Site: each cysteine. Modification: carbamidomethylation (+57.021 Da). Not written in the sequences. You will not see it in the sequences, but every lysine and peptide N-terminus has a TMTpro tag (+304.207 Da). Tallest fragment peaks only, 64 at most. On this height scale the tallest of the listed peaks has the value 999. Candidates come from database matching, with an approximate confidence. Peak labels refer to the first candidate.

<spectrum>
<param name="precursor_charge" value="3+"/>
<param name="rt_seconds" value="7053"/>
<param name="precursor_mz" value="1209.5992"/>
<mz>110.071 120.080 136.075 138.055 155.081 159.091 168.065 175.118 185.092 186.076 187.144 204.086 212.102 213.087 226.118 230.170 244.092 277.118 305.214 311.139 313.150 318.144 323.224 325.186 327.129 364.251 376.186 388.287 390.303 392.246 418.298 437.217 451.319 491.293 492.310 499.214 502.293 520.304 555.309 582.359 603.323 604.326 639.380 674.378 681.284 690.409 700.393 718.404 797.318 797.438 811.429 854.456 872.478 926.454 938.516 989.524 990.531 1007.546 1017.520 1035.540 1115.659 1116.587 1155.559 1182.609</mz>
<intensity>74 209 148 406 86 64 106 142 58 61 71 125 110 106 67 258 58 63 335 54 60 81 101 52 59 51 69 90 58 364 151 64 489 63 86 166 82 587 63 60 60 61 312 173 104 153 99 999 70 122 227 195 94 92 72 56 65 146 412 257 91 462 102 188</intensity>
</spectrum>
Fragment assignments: 451.319 y1 +K; 582.359 y2 +M; 639.380 y3 +G; 811.429 y5 +GD; 926.454 y6 +D; 1155.559 y8 +TQ; 392.246 b1 +S; 520.304 b2 +Q; 718.404 b4 +PT; 872.478 b6 +PG; 1035.540 b7 +Y; 1182.609 b8 +F; 502.293 b2-H2O; 700.393 b4-H2O; 364.251 a1; 492.310 a2; 690.409 a4; 1007.546 a7; 155.081 int(PG); 226.118 int(QP); 244.092 int(DQ); 311.139 int(YF); 318.144 int(PGY); 376.186 int(LDF); 681.284 int(PGYFTD); 120.080 immonium F; 136.075 immonium Y; 305.214 tag ion
Assignment: SQPTPGYFTDDQTLDFLLQTQDGDGMK
ID confidence: probable, 90%
Other contenders: none
Calculated mass: 3625.7743 Da
Mass error: +0.4 ppm
Matched intensity: 56%
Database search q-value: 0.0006
From protein: Protein FAM234B (Fam234b, Q8BYI8)
Taxon: Mus musculus
Measured neutral mass: 3625.776 Da
Order not shown by the fragments: P3-T4, P5-G6, T9-Q19, T20-Q21, G23-D24

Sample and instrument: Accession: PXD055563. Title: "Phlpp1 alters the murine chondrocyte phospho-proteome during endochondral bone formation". Taxon: Mus musculus. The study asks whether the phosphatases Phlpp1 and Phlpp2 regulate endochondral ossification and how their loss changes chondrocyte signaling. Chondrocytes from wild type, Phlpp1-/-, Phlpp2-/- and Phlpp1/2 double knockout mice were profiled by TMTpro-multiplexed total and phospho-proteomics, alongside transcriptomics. The sample: material: chondrocytes; extract: total protein (unenriched); fraction: 10. Proteins were digested with trypsin. The experiment used Orbitrap Fusion Lumos as its mass spectrometer.